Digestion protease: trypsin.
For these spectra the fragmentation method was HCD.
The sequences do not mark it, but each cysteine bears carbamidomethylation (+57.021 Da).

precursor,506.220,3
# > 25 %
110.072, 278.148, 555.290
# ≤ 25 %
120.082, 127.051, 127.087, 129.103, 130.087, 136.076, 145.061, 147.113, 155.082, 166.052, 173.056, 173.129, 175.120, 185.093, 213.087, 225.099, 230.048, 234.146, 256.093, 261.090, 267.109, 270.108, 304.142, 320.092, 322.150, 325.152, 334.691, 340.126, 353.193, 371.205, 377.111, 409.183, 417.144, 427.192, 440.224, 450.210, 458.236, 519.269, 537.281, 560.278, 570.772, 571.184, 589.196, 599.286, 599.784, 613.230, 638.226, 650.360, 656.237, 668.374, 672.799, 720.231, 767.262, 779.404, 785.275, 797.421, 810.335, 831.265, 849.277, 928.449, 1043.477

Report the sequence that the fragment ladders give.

With a charge of 3+, the precursor at m/z 506.220 amounts to 1515.638 Da as a neutral molecule.

Reading from the C-terminal end, the y series starts at water plus a proton (19.018):
y1 147.113: +128.095 = K
y2 234.146: +87.033 = S
y3 371.205: +137.059 = H
y4 458.236: +87.031 = S
y5 555.290: +97.054 = P
y6 668.374: +113.084 = L/I
y7 797.421: +129.047 = E
y8 928.449: +131.028 = M
y9 1043.477: +115.028 = D
The gap from the last y ion to the whole peptide (MH+) is 473.17, which corresponds to a stretch of undetermined residues

Beginning at a proton (1.007), read the b ions from the N-terminus:
b2 173.056: +172.049 = maybe D + G; order not shown
b3 320.092: +147.036 = M(+15.99)
b4 377.111: +57.019 = G
b6 589.196: +212.085 = maybe D + P; order not shown
b7 720.231: +131.035 = M
b8 849.277: +129.046 = E

Joining the ladders at b 377.111 and y 1043.477: 97.06 = P

These singly charged ions give only part of the sequence: [172.049 Da]M[Oxidation]GPDMELPSHSK. Read L as L or I.

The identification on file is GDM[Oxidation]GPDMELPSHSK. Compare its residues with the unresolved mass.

The gap of 172.049 is GD, calculated 172.048.
Total: 1515.633 Da calculated, 1515.638 Da from the precursor.

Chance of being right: 99%
Ion assignments: 110.07 = imm H | 127.09 = int. GP-CO | 129.10 = y1-H2O | 130.09 = y1-NH3 | 145.06 = a2 | 147.11 = y1 | 155.08 = int. GP | 173.06 = b2 | 185.09 = int. PS | 213.09 = int. PD | 225.10 = int. SH | 234.15 = y2 | 256.09 = b3-CH4SO | 261.09 = int. ME | 270.11 = int. GPD | 278.15 = y5 2+ | 304.14 = int. PSH-H2O | 320.09 = b3 | 322.15 = int. PSH | 334.69 = y6 2+ | 353.19 = y3-H2O | 371.21 = y3 | 377.11 = b4 | 409.18 = int. PSHS | 417.14 = int. DM[Oxidation]GP | 440.22 = y4-H2O | 458.24 = y4 | 537.28 = y5-H2O | 555.29 = y5 | 570.77 = y10 2+ | 571.18 = b6-H2O | 589.20 = b6 | 599.29 = y11 2+ | 599.78 = y11 2+ 13C | 650.36 = y6-H2O | 656.24 = b7-CH4SO | 668.37 = y6 | 672.80 = y12 2+ | 720.23 = b7 | 779.40 = y7-H2O | 785.28 = b8-CH4SO | 797.42 = y7 | 831.27 = b8-H2O | 849.28 = b8 | 928.45 = y8 | 1043.48 = y9